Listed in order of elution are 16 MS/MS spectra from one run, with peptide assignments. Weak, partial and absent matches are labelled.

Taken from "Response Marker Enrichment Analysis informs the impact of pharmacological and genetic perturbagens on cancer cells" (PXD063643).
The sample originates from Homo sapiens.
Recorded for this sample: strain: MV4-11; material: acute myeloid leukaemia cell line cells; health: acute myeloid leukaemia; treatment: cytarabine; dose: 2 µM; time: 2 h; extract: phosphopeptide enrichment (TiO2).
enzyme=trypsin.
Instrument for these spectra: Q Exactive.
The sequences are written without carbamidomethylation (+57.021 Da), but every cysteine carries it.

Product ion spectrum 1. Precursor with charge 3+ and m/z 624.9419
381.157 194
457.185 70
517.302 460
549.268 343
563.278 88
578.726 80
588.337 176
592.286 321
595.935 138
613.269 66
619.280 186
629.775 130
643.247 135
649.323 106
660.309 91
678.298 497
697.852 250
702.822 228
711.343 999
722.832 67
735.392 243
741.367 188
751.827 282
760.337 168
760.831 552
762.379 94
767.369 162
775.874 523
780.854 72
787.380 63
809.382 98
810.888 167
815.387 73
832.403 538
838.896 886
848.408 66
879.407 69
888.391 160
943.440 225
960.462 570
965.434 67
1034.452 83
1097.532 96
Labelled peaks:
b4-H3PO4+ 381.16
b8++ 457.19
y5+ 517.30
y10++ 549.27
b10++ 578.73
y6+ 588.34
parent-H3PO4+++ 592.29
y16+++ 595.94
b12-H3PO4++ 629.78
b11++ 643.25
y12++ 649.32
b13-H3PO4++ 678.30
y13++ 697.85
y14++ 741.37
y15-H3PO4++ 775.87
b8-H3PO4+ 815.39
y8+ 832.40
b9-H3PO4+ 943.44
y9+ 960.46
y10+ 1097.53
Sequence: SHS(+79.97)SPSLHQDEAPTTAK
Confidence: 0.40
Other candidates: S(+79.97)HSSPSLHQDEAPTTAK, 0.35; SHSS(+79.97)PSLHQDEAPTTAK, 0.20
Taxon: Homo sapiens

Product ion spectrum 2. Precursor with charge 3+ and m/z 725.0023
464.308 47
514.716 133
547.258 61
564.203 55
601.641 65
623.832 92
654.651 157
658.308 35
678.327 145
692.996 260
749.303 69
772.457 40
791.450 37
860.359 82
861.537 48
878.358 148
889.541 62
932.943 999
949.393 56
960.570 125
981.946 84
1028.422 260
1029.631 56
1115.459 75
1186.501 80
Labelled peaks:
b4+ 464.31
y9-H2O++ 514.72
y4+ 547.26
y6+ 749.30
b7-H2O+ 772.46
y7-H2O+ 860.36
a8+ 861.54
y7+ 878.36
b8+ 889.54
y17-H3PO4++ 932.94
y8+ 949.39
b9+ 960.57
y17++ 981.95
y9-H2O+ 1028.42
y10-H3PO4+ 1115.46
y11-H3PO4+ 1186.50
Sequence: LPPRQPTVAS(+79.97)PAESDEENR
Confidence: 0.90
Molecular formula: C87H142N27O36P
Calculated mass: 2171.9848 Da
Bond coverage: 8 of 18
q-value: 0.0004
Taxon: Homo sapiens

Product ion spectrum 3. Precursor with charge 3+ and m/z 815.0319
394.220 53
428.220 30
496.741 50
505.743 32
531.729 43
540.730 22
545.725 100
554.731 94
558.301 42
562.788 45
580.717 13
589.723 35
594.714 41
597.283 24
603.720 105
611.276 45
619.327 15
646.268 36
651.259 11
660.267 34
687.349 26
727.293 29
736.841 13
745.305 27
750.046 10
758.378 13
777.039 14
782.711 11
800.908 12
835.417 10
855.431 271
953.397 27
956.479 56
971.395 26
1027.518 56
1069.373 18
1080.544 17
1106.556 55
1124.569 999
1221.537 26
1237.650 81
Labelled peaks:
b4-H3PO4+ 394.22
y8++ 428.22
b10-H3PO4++ 554.73
y5+ 558.30
y11++ 562.79
b10-H2O++ 594.71
b10++ 603.72
b11-H3PO4++ 611.28
y12++ 619.33
b11-H2O++ 651.26
b11++ 660.27
b7-H3PO4+ 745.31
y7+ 758.38
y15++ 800.91
y16-H3PO4++ 835.42
y8+ 855.43
y9+ 956.48
b9-H3PO4+ 971.40
y10+ 1027.52
b9+ 1069.37
y11-H2O+ 1106.56
y11+ 1124.57
b11-H3PO4+ 1221.54
y12+ 1237.65
Sequence: RPAS(+79.97)PSS(+79.97)PEHLPATPAESPAQR
Confidence: 0.85
Other candidates: RPASPS(+79.97)S(+79.97)PEHLPATPAESPAQR, 0.10
Molecular formula: C97H157N31O39P2
Calculated mass: 2442.0730 Da
Bond coverage: 9 of 21
Taxon: Homo sapiens

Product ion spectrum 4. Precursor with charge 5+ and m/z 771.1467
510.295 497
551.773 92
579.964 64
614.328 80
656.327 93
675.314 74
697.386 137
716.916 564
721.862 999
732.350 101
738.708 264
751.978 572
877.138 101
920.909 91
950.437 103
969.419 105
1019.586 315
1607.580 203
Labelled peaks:
y9++ 510.30
b6-H3PO4+ 656.33
y6+ 697.39
y13++ 716.92
b15++ 920.91
b16-H2O++ 969.42
y9+ 1019.59
Sequence: ESEKS(+79.97)LENETLNKEEDCHS(+79.97)PTSKPPKPDQPLK
Confidence: 0.15
Other candidates: ES(+79.97)EKSLENETLNKEEDCHS(+79.97)PTSKPPKPDQPLK, 0.15; ESEKSLENET(+79.97)LNKEEDCHS(+79.97)PTSKPPKPDQPLK, 0.10

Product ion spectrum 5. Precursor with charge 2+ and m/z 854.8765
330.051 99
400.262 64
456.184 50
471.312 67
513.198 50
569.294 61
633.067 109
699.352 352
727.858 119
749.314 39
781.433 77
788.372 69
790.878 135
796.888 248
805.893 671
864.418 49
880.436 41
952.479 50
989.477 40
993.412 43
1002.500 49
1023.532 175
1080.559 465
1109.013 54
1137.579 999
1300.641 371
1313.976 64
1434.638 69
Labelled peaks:
y3+ 400.26
y11++ 569.29
y13++ 699.35
y14++ 727.86
y6+ 781.43
parent-H3PO4++ 805.89
b11-H3PO4+ 993.41
y9+ 1023.53
y10+ 1080.56
y11+ 1137.58
y12+ 1300.64
Sequence: SS(+79.97)GPYGGGGQYFAKPR
Confidence: 0.65
Other candidates: S(+79.97)SGPYGGGGQYFAKPR, 0.35
Taxon: Homo sapiens

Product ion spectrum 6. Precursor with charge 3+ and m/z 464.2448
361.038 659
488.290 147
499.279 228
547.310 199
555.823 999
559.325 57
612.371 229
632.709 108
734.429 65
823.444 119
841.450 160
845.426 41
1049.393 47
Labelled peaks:
y4+ 488.29
y9++ 499.28
y10-NH3++ 547.31
y10++ 555.82
y5+ 559.33
y11++ 612.37
b7-H3PO4+ 734.43
y8-H2O+ 823.44
y8+ 841.45
Sequence: S(+79.97)LLRPGQAAELR
Confidence: 0.99
Molecular formula: C56H100N19O20P
Calculated mass: 1389.7130 Da
Bond coverage: 6 of 11
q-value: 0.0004
Taxon: Homo sapiens

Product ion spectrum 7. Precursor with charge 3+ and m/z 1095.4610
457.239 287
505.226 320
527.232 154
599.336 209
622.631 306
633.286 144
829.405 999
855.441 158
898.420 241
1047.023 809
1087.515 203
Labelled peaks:
y4+ 505.23
y5+ 633.29
y7+ 829.41
y8-H3PO4+ 898.42
Sequence: EGETQGVAFEHESPADFQNSQS(+79.97)PVQDQDK
Confidence: 0.55

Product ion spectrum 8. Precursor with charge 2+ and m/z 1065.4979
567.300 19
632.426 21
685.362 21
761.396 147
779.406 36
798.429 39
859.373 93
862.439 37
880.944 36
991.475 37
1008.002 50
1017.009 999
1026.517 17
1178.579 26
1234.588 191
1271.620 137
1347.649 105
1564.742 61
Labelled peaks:
y5-H3PO4+ 567.30
b7+ 685.36
y7-H3PO4+ 761.40
b8+ 798.43
y7+ 859.37
y8-H3PO4+ 862.44
b17-H3PO4++ 880.94
y9-H3PO4+ 991.48
y11-H3PO4+ 1234.59
b12+ 1271.62
y12-H3PO4+ 1347.65
Sequence: KGSPVSEIGWETPPPES(+79.97)PR
Confidence: 0.90
Molecular formula: C91H141N24O33P
Calculated mass: 2128.9831 Da
Bond coverage: 3 of 18
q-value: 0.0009
Taxon: Homo sapiens

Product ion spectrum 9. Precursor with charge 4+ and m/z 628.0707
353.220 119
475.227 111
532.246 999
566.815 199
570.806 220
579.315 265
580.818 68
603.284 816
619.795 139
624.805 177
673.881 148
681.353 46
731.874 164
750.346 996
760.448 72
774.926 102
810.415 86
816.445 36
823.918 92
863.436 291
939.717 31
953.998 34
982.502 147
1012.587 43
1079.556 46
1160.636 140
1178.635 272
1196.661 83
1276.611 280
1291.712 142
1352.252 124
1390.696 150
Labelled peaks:
b4-H2O+ 353.22
y4+ 475.23
y5+ 532.25
y6+ 603.28
y7+ 750.35
b15-H3PO4++ 774.93
b15++ 823.92
y8+ 863.44
b17++ 954.00
b9+ 1012.59
b11+ 1196.66
Sequence: GVTIPYRPKPSSS(+79.97)PVIFAGGQDR
Confidence: 0.65
Other candidates: GVTIPYRPKPSS(+79.97)SPVIFAGGQDR, 0.15; GVTIPYRPKPS(+79.97)SSPVIFAGGQDR, 0.10
Taxon: Homo sapiens

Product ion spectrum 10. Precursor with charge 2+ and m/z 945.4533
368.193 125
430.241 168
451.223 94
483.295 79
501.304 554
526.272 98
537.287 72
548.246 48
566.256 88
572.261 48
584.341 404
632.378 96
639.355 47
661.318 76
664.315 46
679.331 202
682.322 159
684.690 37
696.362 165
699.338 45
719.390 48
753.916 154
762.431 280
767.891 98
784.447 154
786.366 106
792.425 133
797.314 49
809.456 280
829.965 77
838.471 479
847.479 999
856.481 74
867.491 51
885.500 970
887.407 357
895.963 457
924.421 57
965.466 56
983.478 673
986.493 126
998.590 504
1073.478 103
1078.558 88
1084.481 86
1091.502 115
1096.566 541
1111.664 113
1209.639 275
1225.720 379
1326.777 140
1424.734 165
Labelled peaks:
b4-H3PO4+ 368.19
y4-H2O+ 483.30
y4+ 501.30
y5-H3PO4+ 584.34
y5-H2O+ 664.32
y5+ 682.32
b7-H3PO4+ 696.36
y13-H2O++ 767.89
y7-H3PO4+ 784.45
b8-H3PO4+ 809.46
y8-H3PO4+ 885.50
y8-H2O+ 965.47
y8+ 983.48
y9-H3PO4+ 998.59
y9-H2O+ 1078.56
b10-H2O+ 1091.50
y9+ 1096.57
y10-H3PO4+ 1111.66
y10+ 1209.64
y11-H3PO4+ 1225.72
y12-H3PO4+ 1326.78
y12+ 1424.73
Sequence: GIS(+79.97)QTNLITTVT(+79.97)PEKK
Confidence: 0.98
Molecular formula: C75H134N20O32P2
Calculated mass: 1888.8948 Da
Bond coverage: 6 of 15
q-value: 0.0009
Taxon: Homo sapiens

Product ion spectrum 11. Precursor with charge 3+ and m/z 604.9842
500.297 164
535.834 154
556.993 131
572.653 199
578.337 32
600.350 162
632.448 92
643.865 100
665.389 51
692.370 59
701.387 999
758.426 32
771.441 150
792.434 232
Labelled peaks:
b9++ 500.30
b11++ 600.35
b12++ 643.87
b13-H2O++ 692.37
b13++ 701.39
b15-H3PO4++ 792.43
Sequence: RRPPGPPLQVTSDLS(+79.97)L
Confidence: 0.60
Other candidates: RRPPGPPLQVTS(+79.97)DLSL, 0.25; RRPPGPPLQVT(+79.97)SDLSL, 0.05
Taxon: Homo sapiens

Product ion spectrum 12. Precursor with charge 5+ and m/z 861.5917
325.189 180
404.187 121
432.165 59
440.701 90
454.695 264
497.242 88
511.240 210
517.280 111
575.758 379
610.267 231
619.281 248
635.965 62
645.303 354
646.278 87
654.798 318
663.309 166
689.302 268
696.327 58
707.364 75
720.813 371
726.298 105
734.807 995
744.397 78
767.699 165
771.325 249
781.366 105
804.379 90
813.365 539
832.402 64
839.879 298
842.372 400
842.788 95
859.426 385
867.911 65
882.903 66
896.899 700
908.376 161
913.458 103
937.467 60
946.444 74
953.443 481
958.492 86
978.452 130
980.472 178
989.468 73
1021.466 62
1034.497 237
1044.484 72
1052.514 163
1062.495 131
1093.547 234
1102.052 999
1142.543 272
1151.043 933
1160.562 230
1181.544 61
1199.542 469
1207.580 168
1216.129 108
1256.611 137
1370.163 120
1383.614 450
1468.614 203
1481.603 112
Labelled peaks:
internal PLN 325.19
b8++ 454.70
b9++ 511.24
b10++ 575.76
b11-H2O++ 610.27
b11++ 619.28
b17+++ 635.97
b12-NH3++ 646.28
b12++ 654.80
b13-NH3++ 726.30
b13++ 734.81
b7+ 771.33
y7-H3PO4+ 832.40
b15++ 839.88
y15-H3PO4++ 867.91
b16++ 896.90
b8+ 908.38
b17++ 953.44
b9+ 1021.47
y20-H3PO4++ 1151.04
y21-H3PO4++ 1207.58
y23++ 1370.16
b13+ 1468.61
Sequence: DREGPTDHLESACPLNLPLQNNHTAADMYLS(+79.97)PVRS(+79.97)PK
Confidence: 0.65
Other candidates: DREGPTDHLESACPLNLPLQNNHTAADMY(+79.97)LSPVRS(+79.97)PK, 0.10; DREGPTDHLESACPLNLPLQNNHTAADMY(+79.97)LS(+79.97)PVRSPK, 0.05
Taxon: Homo sapiens

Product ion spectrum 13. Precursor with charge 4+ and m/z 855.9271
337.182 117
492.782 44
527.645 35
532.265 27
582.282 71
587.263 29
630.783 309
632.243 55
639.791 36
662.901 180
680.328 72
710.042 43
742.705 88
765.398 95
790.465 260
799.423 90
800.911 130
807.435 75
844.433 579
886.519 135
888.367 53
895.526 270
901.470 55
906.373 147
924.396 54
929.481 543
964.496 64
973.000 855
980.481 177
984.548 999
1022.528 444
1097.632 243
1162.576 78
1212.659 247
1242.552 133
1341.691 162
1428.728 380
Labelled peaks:
y8++ 492.78
y4+ 532.27
b11-H2O++ 587.26
b12-H2O++ 630.78
b12++ 639.79
b13-H2O++ 680.33
y13++ 765.40
y14++ 800.91
y15++ 844.43
b8-H2O+ 906.37
b8+ 924.40
y17++ 929.48
y18-NH3++ 964.50
y18++ 973.00
b10-H3PO4+ 980.48
y8+ 984.55
y19++ 1022.53
y9+ 1097.63
y10+ 1212.66
y11+ 1341.69
y12+ 1428.73
Sequence: EVS(+79.97)SRPSTPGLSVVSGISATSEDIPNKIEDLR
Confidence: 0.30
Other candidates: EVSS(+79.97)RPSTPGLSVVSGISATSEDIPNKIEDLR, 0.25; EVSSRPST(+79.97)PGLSVVSGISATSEDIPNKIEDLR, 0.20; EVSSRPS(+79.97)TPGLSVVSGISATSEDIPNKIEDLR, 0.10
Taxon: Homo sapiens

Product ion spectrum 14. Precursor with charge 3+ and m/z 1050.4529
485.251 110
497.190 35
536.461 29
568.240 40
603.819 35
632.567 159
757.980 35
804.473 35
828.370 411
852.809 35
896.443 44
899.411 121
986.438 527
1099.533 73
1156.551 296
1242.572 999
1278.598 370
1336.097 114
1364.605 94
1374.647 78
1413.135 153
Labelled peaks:
y3+ 485.25
b6-H3PO4+ 497.19
b7-H3PO4+ 568.24
y6+ 828.37
y7+ 899.41
y8+ 986.44
y9+ 1099.53
y10+ 1156.55
y21++ 1242.57
Sequence: TGS(+79.97)PGDAPERPPLCDFSEGLSAPMDFYR
Confidence: 0.75
Other candidates: T(+79.97)GSPGDAPERPPLCDFSEGLSAPMDFYR, 0.15
Taxon: Homo sapiens

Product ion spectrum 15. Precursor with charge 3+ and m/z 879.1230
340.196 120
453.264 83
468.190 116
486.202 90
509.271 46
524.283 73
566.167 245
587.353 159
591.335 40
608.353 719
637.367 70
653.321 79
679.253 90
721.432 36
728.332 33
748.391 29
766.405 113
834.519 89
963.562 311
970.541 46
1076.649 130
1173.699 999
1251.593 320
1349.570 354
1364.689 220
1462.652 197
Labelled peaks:
b5-H3PO4+ 486.20
internal PSPNI 509.27
b5-H2O+ 566.17
y10++ 587.35
y5-NH3+ 591.34
y5+ 608.35
b6-H2O+ 679.25
y6+ 721.43
b7-H3PO4+ 728.33
y7+ 834.52
y8+ 963.56
y9+ 1076.65
y10+ 1173.70
b12-H3PO4+ 1251.59
b12+ 1349.57
b13-H3PO4+ 1364.69
b13+ 1462.65
Sequence: (-17.03)-QGS(+79.97)FTIEKPSPNIPIELIPHINK
Confidence: 0.60
Other candidates: (-17.03)-QGSFT(+79.97)IEKPSPNIPIELIPHINK, 0.15; (-17.03)-QGSFTIEKPS(+79.97)PNIPIELIPHINK, 0.15
Taxon: Homo sapiens

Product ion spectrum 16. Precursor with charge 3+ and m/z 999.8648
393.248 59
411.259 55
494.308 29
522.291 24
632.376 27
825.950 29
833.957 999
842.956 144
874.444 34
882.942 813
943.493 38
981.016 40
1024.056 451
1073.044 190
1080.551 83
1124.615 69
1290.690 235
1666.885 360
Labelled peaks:
internal LSPL 411.26
b5-H2O+ 522.29
y15-H3PO4++ 833.96
y15++ 882.94
y8+ 943.49
y19-H3PO4++ 1024.06
y19++ 1073.04
y9+ 1080.55
y11+ 1290.69
y15-H3PO4+ 1666.89
Sequence: ELSPLISLPSPVPPLS(+79.97)PIHSNQQTLPR
Confidence: 0.60